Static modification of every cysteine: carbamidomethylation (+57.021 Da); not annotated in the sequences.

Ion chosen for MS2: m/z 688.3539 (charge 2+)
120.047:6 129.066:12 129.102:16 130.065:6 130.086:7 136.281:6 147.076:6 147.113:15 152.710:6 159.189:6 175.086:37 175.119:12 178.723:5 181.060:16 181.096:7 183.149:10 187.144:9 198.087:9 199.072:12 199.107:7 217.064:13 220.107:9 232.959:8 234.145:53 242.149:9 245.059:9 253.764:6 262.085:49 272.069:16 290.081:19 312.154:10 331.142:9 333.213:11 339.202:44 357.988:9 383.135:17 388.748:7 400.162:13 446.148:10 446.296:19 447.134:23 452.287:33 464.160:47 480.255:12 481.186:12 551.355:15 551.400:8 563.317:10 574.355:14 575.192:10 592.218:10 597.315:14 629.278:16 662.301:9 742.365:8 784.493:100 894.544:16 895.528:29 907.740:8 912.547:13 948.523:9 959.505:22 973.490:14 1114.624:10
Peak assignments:
y_7	784.493
y_2	234.145
b_2	262.085
b_3	464.160
int(QPI)	339.202
int(PIQL)	452.287
y_8-NH3	895.528
b_3-NH3	447.134
y_4	446.296
y_1-H2O	129.102
y_8-H2O	894.544
y_1	147.113
int(PIQLV)	551.355
y_5	574.355
y_8	912.547
b_3-CH4SO	400.162
y_3	333.213
b_4	592.218
y_9	1114.624
b_3-H2O	446.148
b_4-NH3	575.192
b_2-CH4SO	198.087
int(IQ)	242.149
int(W(ox)Q)	331.142
b_2-NH3	245.059
y_1-NH3	130.086
a_1	120.047
Suggested sequence: M(ox)NW(ox)QPIQLVSK
Chance of being right: 90%
Mods: oxidation on M1 and oxidation on W3
Calculated mass: 1374.6966 Da
Precursor error: -2.4 ppm
Matched intensity: 59%
Measured neutral mass: 1374.693 Da
Order not shown by the fragments: M1-N2, P5-I6

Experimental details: Sample species: Prevotella intermedia ATCC 25611 = DSM 20706. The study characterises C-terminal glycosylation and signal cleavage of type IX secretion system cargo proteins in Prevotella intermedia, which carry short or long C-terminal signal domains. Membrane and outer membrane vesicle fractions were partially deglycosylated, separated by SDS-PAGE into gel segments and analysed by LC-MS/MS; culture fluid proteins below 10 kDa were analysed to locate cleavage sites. Protein cleavage by trypsin. Note that the instrument was Orbitrap Fusion Lumos.